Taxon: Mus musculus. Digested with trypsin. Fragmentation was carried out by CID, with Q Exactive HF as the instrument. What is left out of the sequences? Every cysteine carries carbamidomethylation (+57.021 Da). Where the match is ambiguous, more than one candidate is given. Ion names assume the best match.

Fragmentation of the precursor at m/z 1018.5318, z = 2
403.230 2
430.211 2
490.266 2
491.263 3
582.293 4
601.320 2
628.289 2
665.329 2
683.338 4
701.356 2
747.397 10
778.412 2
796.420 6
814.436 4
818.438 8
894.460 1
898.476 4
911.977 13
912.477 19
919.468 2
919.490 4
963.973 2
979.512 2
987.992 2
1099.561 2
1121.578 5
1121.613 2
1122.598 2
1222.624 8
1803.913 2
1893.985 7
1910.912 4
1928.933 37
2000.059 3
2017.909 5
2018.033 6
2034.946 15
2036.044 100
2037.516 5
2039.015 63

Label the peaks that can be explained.
912.477 [y18²⁺+i], 911.977 [y18²⁺], 747.397 [y7], 818.438 [y8], 1222.624 [y12], 1893.985 [y19], 796.420 [b9-H2O], 1121.578 [y11], 919.490 [y9], 814.436 [b9], 683.338 [b8-H2O], 582.293 [b7-H2O], 701.356 [b8], 601.320 [internal-PSTTTL], 403.230 [y3], 490.266 [y4], 1099.561 [b12-H2O]

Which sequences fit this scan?
  AAAPSTTTLTTTTAGTVSEVR | 0.99